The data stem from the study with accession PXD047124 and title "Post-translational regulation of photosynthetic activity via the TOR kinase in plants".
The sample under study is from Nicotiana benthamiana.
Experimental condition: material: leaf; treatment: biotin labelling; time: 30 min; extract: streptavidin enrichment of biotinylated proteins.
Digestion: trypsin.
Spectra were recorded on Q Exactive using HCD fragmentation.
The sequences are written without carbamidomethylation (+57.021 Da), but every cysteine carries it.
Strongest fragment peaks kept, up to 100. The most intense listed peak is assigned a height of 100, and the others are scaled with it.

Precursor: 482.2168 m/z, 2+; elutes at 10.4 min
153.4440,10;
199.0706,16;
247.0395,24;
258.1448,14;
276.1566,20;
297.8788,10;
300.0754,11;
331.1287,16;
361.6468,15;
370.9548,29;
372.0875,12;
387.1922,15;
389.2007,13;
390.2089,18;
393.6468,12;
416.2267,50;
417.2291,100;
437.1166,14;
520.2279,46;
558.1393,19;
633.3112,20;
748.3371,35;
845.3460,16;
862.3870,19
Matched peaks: b_2-NH3 = 199.0706; y_2-H2O = 258.1448; y_2 = 276.1566; b_3 = 331.1287; y_3-H2O = 387.1922; y_4 = 520.2279; y_5 = 633.3112; y_6 = 748.3371; y_7-NH3 = 845.3460; y_7 = 862.3870
Shortlist:
1. TNDIDEEK - 99%
Calculated monoisotopic mass: 962.4193 Da
Error: -0.2 ppm
Neutral mass: 962.419 Da